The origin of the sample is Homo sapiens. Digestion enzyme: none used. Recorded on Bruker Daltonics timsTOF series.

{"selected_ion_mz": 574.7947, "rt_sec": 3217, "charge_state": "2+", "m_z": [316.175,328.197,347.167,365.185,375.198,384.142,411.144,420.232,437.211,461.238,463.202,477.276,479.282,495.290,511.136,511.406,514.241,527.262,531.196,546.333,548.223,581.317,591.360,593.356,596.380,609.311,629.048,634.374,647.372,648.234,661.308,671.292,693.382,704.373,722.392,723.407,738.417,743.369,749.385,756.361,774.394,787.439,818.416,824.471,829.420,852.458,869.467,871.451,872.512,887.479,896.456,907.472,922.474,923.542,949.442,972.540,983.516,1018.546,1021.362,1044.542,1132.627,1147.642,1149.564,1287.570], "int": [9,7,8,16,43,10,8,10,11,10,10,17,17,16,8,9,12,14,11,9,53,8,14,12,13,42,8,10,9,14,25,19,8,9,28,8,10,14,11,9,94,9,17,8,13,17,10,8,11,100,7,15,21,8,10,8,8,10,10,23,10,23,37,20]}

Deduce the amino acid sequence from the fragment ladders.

A precursor at m/z 574.7947 with charge 2+ means a neutral mass of 1147.575 Da.

Reading from the C-terminal end, the y series starts at water plus a proton (19.018):
y(n) 548.223: +529.205 = a gap (residues unknown)
y(n) 661.308: +113.085 = L/I
y(n) 774.394: +113.086 = L/I
y(n) 887.479: +113.085 = L/I
Difference between MH+ and the last y ion: 261.10 = perhaps F + N (order unknown)

With a proton (1.007) as the starting point, the b ladder from the N-terminus reads:
b(n) 375.198: +374.191 = a gap (residues unknown)
b(n) 738.417: +363.219 = a gap (residues unknown)
b(n) 852.458: +114.041 = N
b(n) 983.516: +131.058 = M
The gap from the last b ion to the whole peptide (MH+, less water) is 147.06, which corresponds to F

Between the cleavages of b 738.417 and y 548.223, by the precursor mass: 137.05 = H

Combined: <gap 261.10>LLLHNMF. These steps give only the mass of each gap. L = Leu or Ile.

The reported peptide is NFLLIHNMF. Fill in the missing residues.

261.10: NF, 261.111 by calculation
Peptide mass: 1147.585 Da (calculated).

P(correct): 0.99
What each peak is: {"internal IHN": 365.185, "b3+": 375.198, "y4-NH3+": 531.196, "y4+": 548.223, "y5+": 661.308, "b6+": 738.417, "y6+": 774.394, "a7+": 824.471, "b7+": 852.458, "y7+": 887.479, "b8+": 983.516}